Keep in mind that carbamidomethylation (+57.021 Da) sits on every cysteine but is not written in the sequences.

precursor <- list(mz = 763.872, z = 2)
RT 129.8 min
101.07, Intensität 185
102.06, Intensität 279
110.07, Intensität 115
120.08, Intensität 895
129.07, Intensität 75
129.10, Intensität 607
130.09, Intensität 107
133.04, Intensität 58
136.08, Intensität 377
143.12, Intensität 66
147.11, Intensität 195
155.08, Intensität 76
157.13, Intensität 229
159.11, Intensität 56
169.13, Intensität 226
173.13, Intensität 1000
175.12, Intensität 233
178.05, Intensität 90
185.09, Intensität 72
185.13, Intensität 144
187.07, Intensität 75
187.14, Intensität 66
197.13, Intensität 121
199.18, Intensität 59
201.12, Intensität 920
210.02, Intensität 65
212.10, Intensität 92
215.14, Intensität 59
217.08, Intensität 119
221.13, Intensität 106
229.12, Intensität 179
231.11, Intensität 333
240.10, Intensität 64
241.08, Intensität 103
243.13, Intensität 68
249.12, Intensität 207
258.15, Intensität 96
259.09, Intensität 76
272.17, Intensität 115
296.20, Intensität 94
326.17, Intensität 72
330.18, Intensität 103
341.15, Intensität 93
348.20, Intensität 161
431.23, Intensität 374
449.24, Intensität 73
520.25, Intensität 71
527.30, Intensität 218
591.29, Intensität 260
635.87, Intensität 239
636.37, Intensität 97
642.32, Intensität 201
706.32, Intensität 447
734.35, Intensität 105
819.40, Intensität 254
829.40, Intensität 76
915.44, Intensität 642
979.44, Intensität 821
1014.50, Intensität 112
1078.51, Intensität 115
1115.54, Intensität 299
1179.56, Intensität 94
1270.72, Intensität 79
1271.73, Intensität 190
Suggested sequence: SIFTVCLDATM(ox)PR (0.99)
Modified residues: oxidation on M11 | Monoisotopic mass: 1525.7269 Da | Share of listed intensity explained: 60% | Bonds covered: 10 of 12 | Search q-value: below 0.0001 | From protein: Carnitine O-acetyltransferase (CRAT, P43155) | Location: 282-294 | Observed mass: 1525.729 Da | Residues whose order the peaks leave open: S1-I2, T10-M11
Ions assigned: 173.13 a2, 201.12 b2, 120.08 F immonium, 979.44 y8, 915.44 y8-64, 706.32 y6, 431.23 b4-18, 231.11 internal FT-18, 591.29 y5, 819.40 y7, 175.12 y1, 527.30 y5-64, 249.12 internal FT, 642.32 y6-64, 229.12 internal LD, 348.20 b3, 1078.51 y9, 272.17 y2, 221.13 internal FT-28, 330.18 b3-18, 1179.56 y10, 187.07 internal DA, 449.24 b4, 520.25 y4, 133.04 C(cam) immonium

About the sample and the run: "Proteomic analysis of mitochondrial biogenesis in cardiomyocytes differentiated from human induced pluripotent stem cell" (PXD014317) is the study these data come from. Organisms in this study: Homo sapiens and Mus musculus. Experimental condition: material: iPSC-derived cardiomyocytes; time: day 39 of differentiation; extract: mitochondria-enriched protein extract. Peptides were generated by digestion with trypsin. Source instrument: Q Exactive.